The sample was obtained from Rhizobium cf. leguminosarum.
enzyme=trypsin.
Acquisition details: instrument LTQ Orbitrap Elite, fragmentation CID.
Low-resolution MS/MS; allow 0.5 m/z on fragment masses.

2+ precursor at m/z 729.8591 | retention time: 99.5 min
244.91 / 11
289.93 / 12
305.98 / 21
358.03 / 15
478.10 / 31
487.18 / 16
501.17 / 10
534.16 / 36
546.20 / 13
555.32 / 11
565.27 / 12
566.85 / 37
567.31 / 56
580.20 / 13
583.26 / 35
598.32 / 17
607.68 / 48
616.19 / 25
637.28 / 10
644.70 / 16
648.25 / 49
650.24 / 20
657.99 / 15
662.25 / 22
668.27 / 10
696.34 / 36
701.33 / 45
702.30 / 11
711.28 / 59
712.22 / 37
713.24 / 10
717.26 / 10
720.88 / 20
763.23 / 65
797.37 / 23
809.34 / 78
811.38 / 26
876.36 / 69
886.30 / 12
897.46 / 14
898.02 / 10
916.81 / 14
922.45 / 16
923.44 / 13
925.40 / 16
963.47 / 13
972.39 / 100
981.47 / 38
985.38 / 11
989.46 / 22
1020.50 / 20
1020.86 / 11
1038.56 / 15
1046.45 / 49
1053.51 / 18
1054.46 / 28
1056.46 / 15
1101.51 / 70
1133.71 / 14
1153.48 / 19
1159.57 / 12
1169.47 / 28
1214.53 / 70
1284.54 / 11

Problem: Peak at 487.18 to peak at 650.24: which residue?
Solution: Between the peaks lies a gap of 163.06, matching tyrosine (Y), for which the residue mass is 163.06.

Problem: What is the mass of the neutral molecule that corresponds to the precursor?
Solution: 1457.704 Da = 2 × (m/z − 1.00728).

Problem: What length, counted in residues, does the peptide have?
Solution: Its length is 11 residues.

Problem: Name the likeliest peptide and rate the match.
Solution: MLLEYFQMIDR
Assignment confidence: 0.99

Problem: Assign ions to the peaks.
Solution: y4 at 534.16 | y5 +Q at 662.25 | y6 +F at 809.34 | y7 +Y at 972.39 | y8 +E at 1101.51 | y9 +L at 1214.53 | y9 2+ at 607.68 | b3 +MLL at 358.03 | b4 +E at 487.18 | b5 +Y at 650.24 | b6 +F at 797.37 | b7 +Q at 925.40 | b8 +M at 1056.46 | b9 +I at 1169.47 | b10 +D at 1284.54 | prec-H2O 2+ at 720.88

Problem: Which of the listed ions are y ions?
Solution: y4, y5, y6, y7, y8 and y9.

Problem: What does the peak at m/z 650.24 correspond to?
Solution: m/z 650.24 is b5: the first 5 residues (MLLEY), charge 1+.